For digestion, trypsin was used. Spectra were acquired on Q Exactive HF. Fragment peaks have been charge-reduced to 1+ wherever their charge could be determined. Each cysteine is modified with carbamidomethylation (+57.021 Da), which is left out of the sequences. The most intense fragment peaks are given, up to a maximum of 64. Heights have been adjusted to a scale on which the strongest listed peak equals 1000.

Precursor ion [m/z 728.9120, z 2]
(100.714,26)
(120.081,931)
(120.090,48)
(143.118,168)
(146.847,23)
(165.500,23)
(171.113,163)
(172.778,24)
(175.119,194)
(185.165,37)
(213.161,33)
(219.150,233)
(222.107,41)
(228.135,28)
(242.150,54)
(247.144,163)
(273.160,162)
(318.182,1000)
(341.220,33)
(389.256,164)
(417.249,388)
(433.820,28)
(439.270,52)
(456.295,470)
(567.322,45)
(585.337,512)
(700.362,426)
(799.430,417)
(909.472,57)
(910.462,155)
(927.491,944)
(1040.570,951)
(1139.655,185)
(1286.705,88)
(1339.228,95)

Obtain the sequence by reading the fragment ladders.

Neutral mass 1455.809 Da (precursor m/z 728.9120, 2+).

For the y series, read from the C-terminus and start from water plus a proton (19.018):
y1 175.119: +156.101 = R
y? 456.295: +281.176 = a gap of unknown composition
y? 585.337: +129.042 = E
y? 700.362: +115.025 = D
y? 799.430: +99.068 = V
y? 927.491: +128.061 = Q
y? 1040.570: +113.079 = L/I
y? 1286.705: +246.135 = a gap that fits F + V (order open)
Remainder from the last y ion to MH+: 170.11 = a gap that fits A + V, or G + L/I (order open)

We read the b series from the N-terminus, starting from a proton (1.007):
b2 171.113: +170.106 = a gap that fits A + V, or G + L/I (order open)
b3 318.182: +147.069 = F
b4 417.249: +99.067 = V

Sequence with mass gaps: [170.106 Da]FVLQVDE[281.176 Da]R. Mass does not tell L from I, so L stands for either.

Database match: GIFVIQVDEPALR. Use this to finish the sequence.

GI accounts for the 170.106 gap (calc. 170.106).
PAL accounts for the 281.176 gap (calc. 281.174).
Its calculated mass is 1455.809 Da, and the precursor gives 1455.809.

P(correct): 0.99
Ions assigned: imm. F at 120.081 | a2+ at 143.118 | b2+ at 171.113 | y1+ at 175.119 | int. VI-CO at 185.165 | int. VI at 213.161 | int. FV-CO at 219.150 | int. QV at 228.135 | int. IQ at 242.150 | int. FV at 247.144 | b3+ at 318.182 | int. VIQ at 341.220 | a4+ at 389.256 | b4+ at 417.249 | y4-NH3+ at 439.270 | y4+ at 456.295 | y5-H2O+ at 567.322 | y5+ at 585.337 | y6+ at 700.362 | y7+ at 799.430 | y8-H2O+ at 909.472 | y8-NH3+ at 910.462 | y8+ at 927.491 | y9+ at 1040.570 | y11+ at 1286.705